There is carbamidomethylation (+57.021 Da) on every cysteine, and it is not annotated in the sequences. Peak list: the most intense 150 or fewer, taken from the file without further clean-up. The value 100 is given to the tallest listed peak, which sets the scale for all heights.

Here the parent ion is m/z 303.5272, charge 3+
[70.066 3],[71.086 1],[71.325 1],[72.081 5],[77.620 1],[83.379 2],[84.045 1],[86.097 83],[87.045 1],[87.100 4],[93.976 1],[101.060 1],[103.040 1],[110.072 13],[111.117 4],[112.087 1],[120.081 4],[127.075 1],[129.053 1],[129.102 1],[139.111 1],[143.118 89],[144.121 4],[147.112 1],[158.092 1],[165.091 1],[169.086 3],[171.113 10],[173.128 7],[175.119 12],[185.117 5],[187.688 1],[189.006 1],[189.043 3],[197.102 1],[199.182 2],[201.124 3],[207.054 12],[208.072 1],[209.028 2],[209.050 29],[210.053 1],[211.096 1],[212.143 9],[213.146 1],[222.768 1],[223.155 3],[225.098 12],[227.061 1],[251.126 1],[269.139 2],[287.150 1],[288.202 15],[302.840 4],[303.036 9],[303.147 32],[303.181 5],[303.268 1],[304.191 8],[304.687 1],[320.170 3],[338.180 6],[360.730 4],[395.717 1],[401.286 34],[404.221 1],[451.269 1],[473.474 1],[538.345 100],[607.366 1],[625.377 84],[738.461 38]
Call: GLLSHIIR (0.99)
Modified residues: none | Elemental formula: C41H73N13O10 | Monoisotopic mass: 907.5603 Da | Matched intensity: 75% | Bond coverage: 6 of 7 | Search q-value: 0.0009 | Precursor neutral mass: 907.560 Da
Matched peaks: 86.10 imm(L/I), 87.10 imm(L/I) isotope, 110.07 imm(H), 112.09 imm(R-NH3), 143.12 a2, 144.12 a2 isotope, 158.09 y1-NH3, 171.11 b2, 173.13 int LS-CO, 175.12 y1, 197.10 int SH-CO, 201.12 int LS, 225.10 int SH, 288.20 y2, 320.17 int LSH-H2O, 338.18 int LSH, 360.73 y6-H2O 2+, 401.29 y3, 451.27 int LLSH, 538.35 y4, 607.37 y5-H2O, 625.38 y5, 738.46 y6

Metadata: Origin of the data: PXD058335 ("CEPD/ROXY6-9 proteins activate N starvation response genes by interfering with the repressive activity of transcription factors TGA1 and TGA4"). The analysed material came from Arabidopsis thaliana. Experimental condition: strain: Col-0; material: root; treatment: biotin 150 µM, 1 h; extract: streptavidin pull-down of biotinylated proteins. Digestion protease: trypsin. Spectra from Q Exactive HF. Multiply charged fragments may be listed at their singly charged m/z, since the data were charge-deconvoluted.